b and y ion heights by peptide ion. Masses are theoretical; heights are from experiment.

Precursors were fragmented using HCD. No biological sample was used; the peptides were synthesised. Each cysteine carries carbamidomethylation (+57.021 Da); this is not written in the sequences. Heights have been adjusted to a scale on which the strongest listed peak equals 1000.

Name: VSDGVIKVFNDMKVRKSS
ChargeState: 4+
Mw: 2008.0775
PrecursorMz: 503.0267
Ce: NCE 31
mz_array: [106.050,187.108,193.082,288.677,302.135,321.177,352.724,359.156,418.245,458.225,475.758,477.278,480.266,517.961,532.779,550.984,569.991,571.309,576.346,606.314,608.333,637.344,655.848,699.404,704.441,719.895,776.437,825.972,835.482,854.482,911.996,950.509,1064.552,1211.620,1310.688]
intensity_array: [26,66,8,3,3,9,29,88,269,8,15,29,18,41,25,19,199,11,81,88,331,1000,138,15,53,164,159,7,17,46,7,10,7,11,6]
ann: ["y1","b2","y2","y5^2","b3","y3","y6^2","b4","y7^2","b5","y8^2","y4","y12^3","y13^3","y9^2","y14^3","y15^3","b6","y5","y10^2","y16^3","y17^3","y11^2","b7","y6","y12^2","y13^2","y14^2","y7","y15^2","y16^2","y8","y9","y10","y11"]

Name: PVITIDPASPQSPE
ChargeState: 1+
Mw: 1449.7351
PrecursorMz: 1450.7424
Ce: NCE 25
mz_array: [197.128,245.113,310.213,332.145,411.260,460.204,524.344,557.257,639.371,644.289,715.326,736.424,807.461,812.378,894.493,927.405,991.546,1040.490,1119.604,1141.537,1206.636,1254.621,1303.689]
intensity_array: [23,15,59,34,78,4,68,421,380,175,6,22,224,1000,763,272,19,37,135,53,350,25,15]
ann: ["b2","y2","b3","y3","b4","y4","b5","y5","b6","y6","y7","b7","b8","y8","b9","y9","b10","y10","b11","y11","b12","y12","b13"]

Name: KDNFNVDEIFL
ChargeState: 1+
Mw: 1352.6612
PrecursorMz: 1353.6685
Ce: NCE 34
mz_array: [244.129,279.170,358.172,505.241,619.283,718.352,833.379,962.421,1075.505,1222.574]
intensity_array: [350,132,457,556,490,1000,912,617,349,62]
ann: ["b2","y2","b3","b4","b5","b6","b7","b8","b9","b10"]

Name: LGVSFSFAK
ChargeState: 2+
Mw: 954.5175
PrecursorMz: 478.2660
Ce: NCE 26
mz_array: [147.113,171.113,218.150,270.181,300.163,343.679,357.213,365.218,393.213,421.724,452.250,504.282,591.314,599.319,686.351,738.382,785.419,809.419,842.441]
intensity_array: [30,286,47,89,3,6,30,47,73,2,104,2,2,233,1000,2,347,2,878]
ann: ["y1","b2","y2","b3","y5^2","y6^2","b4","y3","y7^2","y8^2","y4","b5","b6","y5","y6","b7","y7","b8","y8"]

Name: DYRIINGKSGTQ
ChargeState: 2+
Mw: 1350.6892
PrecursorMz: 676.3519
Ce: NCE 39
mz_array: [147.076,248.124,279.098,305.146,392.178,416.719,435.199,524.283,537.307,548.283,552.793,577.294,603.317,618.838,661.367,691.337,775.410,804.421,832.431,917.505,960.526,1047.558,1104.580,1205.627]
intensity_array: [1000,357,146,45,41,9,530,116,39,251,76,77,24,113,323,49,277,205,368,14,304,41,61,18]
ann: ["y1","y2","b2","y3","y4","b7^2","b3","b9^2","y10^2","b4","b10^2","y6","b11^2","y11^2","b5","y7","b6","y8","b7","y9","b8","b9","b10","b11"]

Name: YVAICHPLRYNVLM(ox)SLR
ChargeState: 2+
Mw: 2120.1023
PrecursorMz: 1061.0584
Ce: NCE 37
mz_array: [175.119,263.139,288.203,334.176,375.235,447.260,694.351,743.885,744.350,1011.529,1110.588,1599.846]
intensity_array: [729,845,219,1000,294,210,250,255,229,176,121,119]
ann: ["y1","b2","y2","b3","y3","b4","b11^2","b12^2","b6","y8","b9","b13"]

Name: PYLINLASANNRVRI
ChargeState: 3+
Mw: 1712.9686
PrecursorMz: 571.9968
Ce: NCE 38
mz_array: [132.102,261.123,288.203,374.207,387.271,421.751,465.267,487.292,500.786,543.373,557.328,601.334,614.349,670.891,714.419,727.434,808.965,842.495,929.528,1000.565,1113.649,1227.692,1340.776]
intensity_array: [24,608,22,192,31,11,29,14,193,8,112,16,806,1000,6,657,384,10,34,52,14,21,8]
ann: ["y1","b2","y2","b3","y3","y7^2","y8^2","b4","y9^2","y4","y10^2","b5","y11^2","y12^2","b6","y13^2","y14^2","y7","y8","y9","y10","y11","y12"]

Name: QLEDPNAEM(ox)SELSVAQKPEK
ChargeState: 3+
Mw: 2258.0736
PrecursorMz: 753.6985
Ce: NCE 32
mz_array: [147.113,242.150,276.155,371.193,373.208,443.753,486.219,500.295,501.303,608.333,629.362,681.850,697.315,700.399,746.372,781.890,799.467,838.912,886.499,887.438,897.395,944.951,999.583,1009.473,1128.626,1215.658,1362.693]
intensity_array: [52,180,32,91,606,34,28,49,224,33,156,42,26,521,47,116,199,114,471,1000,32,141,254,149,38,137,31]
ann: ["y1","b2","y2","b3","y3","y8^2","b4","y9^2","y4","y11^2","y5","y12^2","b6","y6","y13^2","y14^2","y7","y15^2","y8","y16^2","b8","y17^2","y9","y18^2","y10","y11","y12"]

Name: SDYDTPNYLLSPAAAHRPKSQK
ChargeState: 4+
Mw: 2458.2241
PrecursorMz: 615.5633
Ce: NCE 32
mz_array: [147.113,203.066,362.203,397.563,426.574,481.157,511.796,547.315,582.204,587.351,595.841,626.683,639.357,660.366,695.899,743.452,752.441,793.300,833.973,880.511,939.521,951.548,956.363,1022.585,1277.707]
intensity_array: [199,174,82,213,42,41,109,119,146,199,984,136,1000,65,955,97,247,133,97,134,64,63,134,57,49]
ann: ["y1","b2","y3","y11^3","y12^3","b4","y9^2","y10^2","b5","y5","y11^2","y17^3","y12^2","y18^3","y13^2","y6","y14^2","b7","y15^2","y7","y17^2","y8","b8","y9","y12"]

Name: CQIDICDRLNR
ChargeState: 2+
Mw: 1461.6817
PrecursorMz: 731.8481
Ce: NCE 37
mz_array: [175.119,289.096,402.181,402.246,473.748,517.208,558.347]
intensity_array: [747,845,90,235,1000,154,150]
ann: ["y1","b2","b3","y3","y7^2","b4","y4"]